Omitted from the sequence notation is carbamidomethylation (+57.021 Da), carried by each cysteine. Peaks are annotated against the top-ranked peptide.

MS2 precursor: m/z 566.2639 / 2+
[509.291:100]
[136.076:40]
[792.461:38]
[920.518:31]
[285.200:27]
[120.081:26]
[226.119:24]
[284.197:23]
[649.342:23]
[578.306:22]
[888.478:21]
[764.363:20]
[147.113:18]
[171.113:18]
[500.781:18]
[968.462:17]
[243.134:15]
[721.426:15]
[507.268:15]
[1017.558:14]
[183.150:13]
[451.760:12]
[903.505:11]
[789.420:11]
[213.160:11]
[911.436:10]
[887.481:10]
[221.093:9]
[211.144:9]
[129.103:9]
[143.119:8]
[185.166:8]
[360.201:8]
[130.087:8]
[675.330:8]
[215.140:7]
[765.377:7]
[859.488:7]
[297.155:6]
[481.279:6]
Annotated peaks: 360.201 = y4+ | 507.268 = y5+ | 578.306 = y6+ | 649.342 = y7+ | 764.363 = y8+ | 911.436 = y9+ | 968.462 = y10+ | 221.093 = b2+ | 120.081 = F immonium | 136.076 = Y immonium
Likeliest peptide: YGFDAAFGGAR
Confidence: confident, 99%
Modified residues: none
Mass error: -1.1 ppm
Observed mass: 1130.513 Da
Stretches of unproven order: G8-R11

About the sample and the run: Protease for the digest: trypsin. Mass spectrometer LTQ Orbitrap Elite, fragmentation HCD.